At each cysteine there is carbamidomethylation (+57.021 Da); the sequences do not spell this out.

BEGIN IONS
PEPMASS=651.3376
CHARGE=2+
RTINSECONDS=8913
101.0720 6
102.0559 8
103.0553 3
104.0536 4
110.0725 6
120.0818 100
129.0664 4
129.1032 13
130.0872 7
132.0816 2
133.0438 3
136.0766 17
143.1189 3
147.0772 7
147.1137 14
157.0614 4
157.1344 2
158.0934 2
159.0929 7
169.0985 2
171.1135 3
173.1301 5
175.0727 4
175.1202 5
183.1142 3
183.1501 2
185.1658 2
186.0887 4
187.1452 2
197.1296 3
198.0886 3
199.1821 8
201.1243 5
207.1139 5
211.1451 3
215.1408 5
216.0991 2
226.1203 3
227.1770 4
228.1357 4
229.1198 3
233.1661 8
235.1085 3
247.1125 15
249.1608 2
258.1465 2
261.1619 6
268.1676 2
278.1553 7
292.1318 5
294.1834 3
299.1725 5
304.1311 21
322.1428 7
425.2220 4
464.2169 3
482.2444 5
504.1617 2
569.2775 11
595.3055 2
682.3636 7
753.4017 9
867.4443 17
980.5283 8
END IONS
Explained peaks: {"147.1137": "y1", "278.1553": "y2", "425.2220": "y3", "482.2444": "y4", "569.2775": "y5", "682.3636": "y6", "753.4017": "y7", "867.4443": "y8", "980.5283": "y9", "175.0727": "b2", "322.1428": "b3", "129.1032": "y1-H2O", "130.0872": "y1-NH3", "157.0614": "b2-H2O", "304.1311": "b3-H2O", "147.0772": "a2", "158.0934": "NA-CO internal", "173.1301": "LS-CO internal", "183.1142": "LS-H2O internal", "186.0887": "NA internal", "201.1243": "LS internal", "207.1139": "SF-CO internal", "228.1357": "LN internal", "233.1661": "FL-CO internal", "235.1085": "SF internal", "258.1465": "LSG internal", "261.1619": "FL internal", "292.1318": "SGF internal", "299.1725": "LNA internal", "104.0536": "M immonium", "120.0818": "F immonium"}
Suggested sequence: SSFLNALSGFMK
Chance of being right: 99%
Other possibilities: none
PTMs: none
Backbone bonds with an ion: 10 of 11
Protein: ATP-binding cassette transporter (YOR1, A0A1D8PIM2)
Taxon: Candida albicans

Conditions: The sample was prepared from Candida albicans. The sample: material: isolated mitochondria; extract: FASP trypsin digest. Cleaved with trypsin. The instrument was LTQ Orbitrap Elite, and the fragmentation method was HCD.